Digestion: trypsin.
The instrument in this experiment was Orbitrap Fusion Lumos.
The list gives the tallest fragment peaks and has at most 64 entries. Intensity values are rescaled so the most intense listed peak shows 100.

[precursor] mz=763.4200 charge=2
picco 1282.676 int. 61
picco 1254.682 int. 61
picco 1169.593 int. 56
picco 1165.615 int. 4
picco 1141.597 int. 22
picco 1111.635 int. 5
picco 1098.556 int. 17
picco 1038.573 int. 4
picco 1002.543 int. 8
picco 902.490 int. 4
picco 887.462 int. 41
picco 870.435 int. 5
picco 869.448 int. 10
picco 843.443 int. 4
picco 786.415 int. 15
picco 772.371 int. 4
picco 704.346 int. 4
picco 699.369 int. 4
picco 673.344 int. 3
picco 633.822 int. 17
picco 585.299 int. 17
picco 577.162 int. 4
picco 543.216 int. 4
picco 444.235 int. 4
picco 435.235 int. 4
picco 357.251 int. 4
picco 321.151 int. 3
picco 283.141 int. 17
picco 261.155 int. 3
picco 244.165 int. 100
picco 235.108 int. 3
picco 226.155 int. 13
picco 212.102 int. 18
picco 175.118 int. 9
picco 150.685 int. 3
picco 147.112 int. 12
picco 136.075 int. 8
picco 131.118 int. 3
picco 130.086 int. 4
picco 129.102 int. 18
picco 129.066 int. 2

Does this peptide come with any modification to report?
Yes, cyclisation to pyroglutamate on the N-terminus.

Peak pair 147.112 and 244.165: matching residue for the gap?
Taking the difference yields 97.053, in agreement with proline (P), residue mass 97.053.

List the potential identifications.
[Gln->pyro-Glu]-QRYEILTPNAIPK (confidence 0.99)

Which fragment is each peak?
  129.10 y1-H2O
  130.09 y1-NH3
  136.08 Imm-Y
  147.11 y1
  212.10 int PN
  226.16 y2-H2O
  244.17 y2
  283.14 int PNA
  357.25 y3
  444.24 b7^2
  543.22 b4-NH3
  585.30 b10^2
  786.42 b6
  869.45 b7-H2O
  870.44 b7-NH3
  887.46 b7
  1098.56 b9
  1141.60 a10
  1169.59 b10
  1254.68 a11
  1282.68 b11

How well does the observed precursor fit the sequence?
Theoretical m/z 763.4223; mass error -3.0 ppm.

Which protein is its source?
Myosin-10 (MYH10, P35580), residues 726 to 738; it is shared, with other genes numbering 1.

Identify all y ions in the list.
y1, y2 and y3.

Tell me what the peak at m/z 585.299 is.
mz=585.299; ion=b10^2; description=the first 10 residues (QRYEILTPNA), charge 2+